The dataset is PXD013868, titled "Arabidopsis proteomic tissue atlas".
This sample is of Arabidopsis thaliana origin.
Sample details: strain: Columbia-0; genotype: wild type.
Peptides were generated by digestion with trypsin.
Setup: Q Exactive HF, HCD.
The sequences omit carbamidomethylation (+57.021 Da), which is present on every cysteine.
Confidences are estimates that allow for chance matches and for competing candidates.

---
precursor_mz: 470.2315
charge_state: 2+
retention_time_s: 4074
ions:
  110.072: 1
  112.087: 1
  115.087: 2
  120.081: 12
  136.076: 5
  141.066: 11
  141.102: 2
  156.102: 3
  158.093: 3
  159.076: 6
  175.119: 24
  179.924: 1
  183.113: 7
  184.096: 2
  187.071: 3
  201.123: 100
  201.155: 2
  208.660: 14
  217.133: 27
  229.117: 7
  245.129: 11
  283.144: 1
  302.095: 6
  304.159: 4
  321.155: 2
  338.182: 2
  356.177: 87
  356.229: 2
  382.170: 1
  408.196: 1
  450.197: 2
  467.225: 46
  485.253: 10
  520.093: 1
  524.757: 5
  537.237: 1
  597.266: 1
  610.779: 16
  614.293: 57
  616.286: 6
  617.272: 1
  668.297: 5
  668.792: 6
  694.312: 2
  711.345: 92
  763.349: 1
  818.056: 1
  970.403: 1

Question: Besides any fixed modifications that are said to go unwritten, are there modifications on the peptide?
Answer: No.

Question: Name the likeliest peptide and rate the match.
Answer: DLPFYER
Probability: 99%

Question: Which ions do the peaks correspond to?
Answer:
mz,ion
175.12,y1
304.16,y2
467.23,y3
614.29,y4
711.35,y5
356.18,y5++
229.12,b2
158.09,y1-NH3
450.20,y3-NH3
597.27,y4-NH3
694.31,y5-NH3
201.12,a2
217.13,int. PF-CO
245.13,int. PF
537.24,int. PFYE
112.09,imm(R-NH3)
120.08,imm(F)
136.08,imm(Y)